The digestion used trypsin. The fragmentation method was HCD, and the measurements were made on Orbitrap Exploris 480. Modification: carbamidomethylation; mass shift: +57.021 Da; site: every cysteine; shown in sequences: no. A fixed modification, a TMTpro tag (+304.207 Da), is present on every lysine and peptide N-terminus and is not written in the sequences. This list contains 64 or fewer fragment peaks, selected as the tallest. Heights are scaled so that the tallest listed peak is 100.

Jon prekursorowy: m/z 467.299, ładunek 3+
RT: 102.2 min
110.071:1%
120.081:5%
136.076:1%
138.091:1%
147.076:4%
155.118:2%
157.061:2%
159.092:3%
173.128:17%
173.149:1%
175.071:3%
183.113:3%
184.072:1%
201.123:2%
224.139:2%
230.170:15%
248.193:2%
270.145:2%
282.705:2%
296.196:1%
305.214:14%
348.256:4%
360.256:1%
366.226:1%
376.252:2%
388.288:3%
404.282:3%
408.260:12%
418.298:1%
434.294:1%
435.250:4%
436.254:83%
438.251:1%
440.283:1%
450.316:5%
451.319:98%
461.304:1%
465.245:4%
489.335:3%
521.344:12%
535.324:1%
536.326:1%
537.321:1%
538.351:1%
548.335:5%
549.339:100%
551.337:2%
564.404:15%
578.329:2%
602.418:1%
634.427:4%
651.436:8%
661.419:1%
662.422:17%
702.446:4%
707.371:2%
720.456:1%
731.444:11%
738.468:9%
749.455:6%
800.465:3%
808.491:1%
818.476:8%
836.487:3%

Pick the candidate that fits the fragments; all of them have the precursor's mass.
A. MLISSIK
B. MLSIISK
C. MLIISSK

Best fit: A

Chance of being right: 0.99
Ions assigned:
451.319 → y1 +K
564.404 → y2 +I
282.705 → y2^2
651.436 → y3 +S
738.468 → y4 +S
436.254 → b1 +M
549.339 → b2 +L
662.422 → b3 +I
749.455 → b4 +S
836.487 → b5 +S
434.294 → y1-NH3
720.456 → y4-H2O
731.444 → b4-H2O
818.476 → b5-H2O
408.260 → a1
521.344 → a2
634.427 → a3
808.491 → a5
147.076 → int(SS-CO)
157.061 → int(SS-H2O)
173.128 → int(IS-CO)
175.071 → int(SS)
183.113 → int(IS-H2O)
201.123 → int(IS)
305.214 → intact tag